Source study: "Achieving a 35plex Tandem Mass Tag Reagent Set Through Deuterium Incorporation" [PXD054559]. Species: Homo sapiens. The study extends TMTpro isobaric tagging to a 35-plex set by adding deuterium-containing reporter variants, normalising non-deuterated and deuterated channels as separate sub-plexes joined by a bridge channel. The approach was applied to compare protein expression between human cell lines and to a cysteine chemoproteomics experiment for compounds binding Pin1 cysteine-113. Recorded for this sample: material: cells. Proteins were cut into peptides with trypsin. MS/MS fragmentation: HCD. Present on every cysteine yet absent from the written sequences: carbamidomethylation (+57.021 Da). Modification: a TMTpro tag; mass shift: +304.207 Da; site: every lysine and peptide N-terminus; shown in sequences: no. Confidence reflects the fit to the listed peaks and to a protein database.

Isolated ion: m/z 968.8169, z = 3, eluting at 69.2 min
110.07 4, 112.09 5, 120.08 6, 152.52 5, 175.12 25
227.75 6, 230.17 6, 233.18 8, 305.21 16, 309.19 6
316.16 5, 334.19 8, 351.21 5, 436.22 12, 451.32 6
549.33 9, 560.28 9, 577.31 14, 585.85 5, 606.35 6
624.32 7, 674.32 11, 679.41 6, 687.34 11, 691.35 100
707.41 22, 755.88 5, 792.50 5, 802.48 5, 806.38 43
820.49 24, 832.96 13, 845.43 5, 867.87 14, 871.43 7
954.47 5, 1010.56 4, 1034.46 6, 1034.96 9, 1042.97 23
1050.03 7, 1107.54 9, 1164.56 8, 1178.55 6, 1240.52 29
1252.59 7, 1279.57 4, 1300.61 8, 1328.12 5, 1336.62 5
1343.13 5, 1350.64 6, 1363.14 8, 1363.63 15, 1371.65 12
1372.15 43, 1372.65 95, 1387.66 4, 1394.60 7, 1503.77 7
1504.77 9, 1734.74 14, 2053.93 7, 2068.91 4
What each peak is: 175.12 (y1 +R) | 577.31 (y5) | 691.35 (y6 +N) | 806.38 (y7 +D) | 1240.52 (y11) | 1734.74 (y16) | 867.87 (y16^2) | 1042.97 (y19^2 +PPR) | 1178.55 (y22^2 +GTL) | 549.33 (b2 +PF) | 606.35 (b3 +G) | 707.41 (b4 +T) | 820.49 (b5 +L) | 585.85 (b8^2 +PPR) | 832.96 (b13^2) | 1050.03 (b17^2) | 1107.54 (b18^2 +D) | 1164.56 (b19^2 +N) | 316.16 (y3-NH3) | 560.28 (y5-NH3) | 674.32 (y6-NH3) | 1034.46 (y19-NH3^2) | 802.48 (b5-H2O) | 679.41 (a4) | 792.50 (a5) | 351.21 (internal-PPR) | 112.09 (immonium R-NH3) | 120.08 (immonium F) | 305.21 (tag ion) | 1034.96 (y19-NH3^2+i)
Top hit: PFGTLPPRPPGQDTSMDDNPFGTR
Assignment confidence: 90%
PTMs: only the fixed ones; Molecular formula: C121[13C]7H195N33[15N]2O40S; Calculated monoisotopic mass: 2903.4197 Da; Error: +3.2 ppm; Cleavages seen: 10 of 23; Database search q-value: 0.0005; Species: Homo sapiens; Neutral mass: 2903.429 Da